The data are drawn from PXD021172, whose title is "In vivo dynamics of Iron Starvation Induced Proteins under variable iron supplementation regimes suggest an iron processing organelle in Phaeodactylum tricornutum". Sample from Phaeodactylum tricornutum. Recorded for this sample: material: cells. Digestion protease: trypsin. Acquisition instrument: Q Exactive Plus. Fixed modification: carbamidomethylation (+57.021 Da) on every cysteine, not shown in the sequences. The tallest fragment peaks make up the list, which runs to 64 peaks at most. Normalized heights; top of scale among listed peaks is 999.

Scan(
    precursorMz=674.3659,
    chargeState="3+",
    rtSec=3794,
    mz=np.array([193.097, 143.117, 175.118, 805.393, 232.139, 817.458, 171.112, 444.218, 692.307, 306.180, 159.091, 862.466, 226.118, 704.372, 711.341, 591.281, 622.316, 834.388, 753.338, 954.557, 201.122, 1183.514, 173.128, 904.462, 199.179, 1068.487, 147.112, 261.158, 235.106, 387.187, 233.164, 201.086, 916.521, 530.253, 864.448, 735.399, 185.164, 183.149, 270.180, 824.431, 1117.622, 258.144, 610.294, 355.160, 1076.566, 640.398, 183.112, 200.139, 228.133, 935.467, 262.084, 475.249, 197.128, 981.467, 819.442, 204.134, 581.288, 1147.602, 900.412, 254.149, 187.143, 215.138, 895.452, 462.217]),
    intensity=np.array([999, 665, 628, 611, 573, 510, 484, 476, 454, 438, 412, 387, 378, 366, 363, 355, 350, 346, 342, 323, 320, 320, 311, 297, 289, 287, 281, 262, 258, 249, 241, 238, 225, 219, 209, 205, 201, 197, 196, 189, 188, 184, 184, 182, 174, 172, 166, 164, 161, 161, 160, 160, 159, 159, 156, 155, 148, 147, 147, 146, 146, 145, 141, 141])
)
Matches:
  KVLADIVSAGYVLTEDAEK, 90%
Modifications: none
Formula: C90H149N21O31
Calculated monoisotopic mass: 2020.0728 Da
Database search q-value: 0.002
Precursor neutral mass: 2020.076 Da
Specificity: one end was not made by the enzyme
Marked peaks:
147.112  y1
258.144  y2-H2O
444.218  y8-NH3(2+)
462.217  y4
640.398  b6
692.307  y6
805.393  y7
904.462  y8
954.557  b10
1117.622  b11